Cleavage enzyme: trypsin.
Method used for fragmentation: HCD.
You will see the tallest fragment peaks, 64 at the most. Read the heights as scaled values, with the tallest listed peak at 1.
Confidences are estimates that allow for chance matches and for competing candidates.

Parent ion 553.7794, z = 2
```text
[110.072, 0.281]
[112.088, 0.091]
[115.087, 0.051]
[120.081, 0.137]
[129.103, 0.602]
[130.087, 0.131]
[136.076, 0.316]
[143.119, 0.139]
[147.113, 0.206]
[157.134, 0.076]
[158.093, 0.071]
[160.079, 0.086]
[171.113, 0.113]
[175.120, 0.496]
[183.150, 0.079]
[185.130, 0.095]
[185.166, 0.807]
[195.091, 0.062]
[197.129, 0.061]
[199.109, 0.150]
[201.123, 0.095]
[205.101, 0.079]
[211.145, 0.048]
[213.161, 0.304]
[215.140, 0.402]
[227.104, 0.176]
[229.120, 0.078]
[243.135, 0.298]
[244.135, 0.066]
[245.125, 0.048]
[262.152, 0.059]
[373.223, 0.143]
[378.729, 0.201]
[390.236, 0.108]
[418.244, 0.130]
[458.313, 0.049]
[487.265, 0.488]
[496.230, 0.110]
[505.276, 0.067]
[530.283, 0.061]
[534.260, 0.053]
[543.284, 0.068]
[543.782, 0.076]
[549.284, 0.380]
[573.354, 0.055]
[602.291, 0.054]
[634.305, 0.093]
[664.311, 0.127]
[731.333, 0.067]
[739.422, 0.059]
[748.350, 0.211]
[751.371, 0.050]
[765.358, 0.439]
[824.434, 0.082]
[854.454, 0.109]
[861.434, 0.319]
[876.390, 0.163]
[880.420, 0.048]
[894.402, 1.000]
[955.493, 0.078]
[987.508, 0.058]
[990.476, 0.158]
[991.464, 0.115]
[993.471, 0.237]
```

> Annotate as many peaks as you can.
112.09 R-NH3 immonium, 158.09 y1-NH3, 175.12 y1, 185.17 a2, 213.16 b2, 245.13 y2-NH3, 262.15 y2, 418.24 y4, 549.28 y5, 664.31 y6, 765.36 y7, 876.39 y8-H2O, 894.40 y8, 993.47 y9

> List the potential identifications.
1. IVETDMGVSR, 99%

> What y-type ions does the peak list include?
y1, y2, y4, y5, y6, y7, y8 and y9.